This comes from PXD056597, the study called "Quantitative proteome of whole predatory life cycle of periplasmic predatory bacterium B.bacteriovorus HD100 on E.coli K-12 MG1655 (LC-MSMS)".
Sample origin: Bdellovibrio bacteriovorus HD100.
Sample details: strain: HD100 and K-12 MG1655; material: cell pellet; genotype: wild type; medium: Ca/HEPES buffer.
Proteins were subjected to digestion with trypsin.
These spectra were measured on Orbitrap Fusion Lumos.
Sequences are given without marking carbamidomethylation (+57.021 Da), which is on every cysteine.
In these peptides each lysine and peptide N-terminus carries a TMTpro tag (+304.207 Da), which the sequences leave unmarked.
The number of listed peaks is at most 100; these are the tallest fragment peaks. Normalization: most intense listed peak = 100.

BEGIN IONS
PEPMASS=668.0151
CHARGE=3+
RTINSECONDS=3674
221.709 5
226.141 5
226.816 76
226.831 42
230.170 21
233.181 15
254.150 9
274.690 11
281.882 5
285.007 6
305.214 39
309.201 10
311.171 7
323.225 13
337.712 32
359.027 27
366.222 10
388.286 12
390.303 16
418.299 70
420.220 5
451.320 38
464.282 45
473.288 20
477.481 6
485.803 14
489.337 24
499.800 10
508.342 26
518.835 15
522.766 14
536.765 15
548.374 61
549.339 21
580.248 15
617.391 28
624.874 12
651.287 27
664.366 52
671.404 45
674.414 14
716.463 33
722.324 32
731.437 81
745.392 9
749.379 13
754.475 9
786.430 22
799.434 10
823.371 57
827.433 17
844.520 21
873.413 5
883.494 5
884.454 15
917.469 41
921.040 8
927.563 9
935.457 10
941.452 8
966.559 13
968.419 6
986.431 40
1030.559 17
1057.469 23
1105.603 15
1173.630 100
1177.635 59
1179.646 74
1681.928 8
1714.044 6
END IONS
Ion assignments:
- 420.220: y_4
- 580.248: y_5 +C
- 651.287: y_6 +A
- 722.324: y_7 +A
- 823.371: y_8 +T
- 986.431: y_9 +Y
- 1057.469: y_10 +A
- 418.299: b_1 +L
- 489.337: b_2 +A
- 617.391: b_3 +Q
- 674.414: b_4 +G
- 731.437: b_5 +G
- 844.520: b_6 +L
- 968.419: y_9-H2O
- 927.563: b_7-H2O
- 390.303: a_1
- 305.214: intact tag
Call: LAQGGLTAYTAACSSAR (very strong)
Modifications: only the fixed ones
Precursor mass error: -2.0 ppm
Intensity explained: 30%
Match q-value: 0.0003
Protein's organism: Bdellovibrio bacteriovorus
Neutral mass: 2001.023 Da
Stretches of unproven order: S14-R17